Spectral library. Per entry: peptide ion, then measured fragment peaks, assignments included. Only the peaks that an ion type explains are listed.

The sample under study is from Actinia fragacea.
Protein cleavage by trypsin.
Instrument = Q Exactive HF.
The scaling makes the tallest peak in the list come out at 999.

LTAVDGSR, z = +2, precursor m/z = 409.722
143.118 85 int(AV-CO)
145.097 70 int(TA-CO)
158.092 41 y1-NH3
171.112 36 int(AV)
173.092 75 int(TA)
175.118 119 y1
187.144 404 a2
197.128 237 b2-H2O
209.092 17 y4-NH3^2
215.139 205 b2
268.165 137 b3-H2O
286.175 21 b3
301.162 16 y3-H2O
302.145 21 y3-NH3
319.172 498 y3
417.171 47 y4-NH3
434.198 334 y4
533.265 339 y5
586.291 16 y6-H2O
587.277 25 y6-NH3
604.303 999 y6
687.337 35 y7-H2O
705.350 489 y7
Estimated confidence: very high

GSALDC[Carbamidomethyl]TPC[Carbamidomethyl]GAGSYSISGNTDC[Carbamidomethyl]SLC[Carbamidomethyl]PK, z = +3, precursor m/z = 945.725
129.102 158 y1-H2O
133.043 99 imm C(cam)
136.075 513 imm Y
147.113 122 y1
173.128 189 int(SI-CO)
198.087 246 b3-H2O
201.123 121 int(SI)
216.097 253 b3
244.165 642 y2
258.090 124 int(PC[Carbamidomethyl])
300.154 86 int(ALD)
301.186 145 a4
329.182 124 b4
386.149 91 int(PC[Carbamidomethyl]GA)
404.195 579 y3
443.171 87 int(PC[Carbamidomethyl]GAG)
444.208 113 b5
517.278 102 y4
604.240 159 b6
604.311 242 y5
687.277 131 b7-H2O
705.286 215 b7
764.342 317 y6
879.365 290 y7
980.413 316 y8
1057.441 128 y20-NH3^2
1065.948 156 y20^2
1090.422 89 b11
1094.457 179 y9
1134.456 130 y10-NH3
1151.478 596 y10
1216.464 117 b13-H2O
1220.493 100 y11-H2O
1221.484 236 y11-NH3
1238.513 999 y11
1351.593 145 y12
1438.623 168 y13
1466.562 144 b15-H2O
Estimated confidence: very high

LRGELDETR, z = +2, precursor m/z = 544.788
102.055 255 imm E
112.087 174 imm R-NH3
158.092 200 y1-NH3
175.119 999 y1
253.165 441 b2-NH3
259.139 145 y2-NH3
276.167 987 y2
405.208 471 y3
684.366 857 b6
785.412 196 a7
813.409 649 b7
819.382 594 y7
958.455 144 y8-NH3
Estimated confidence: very high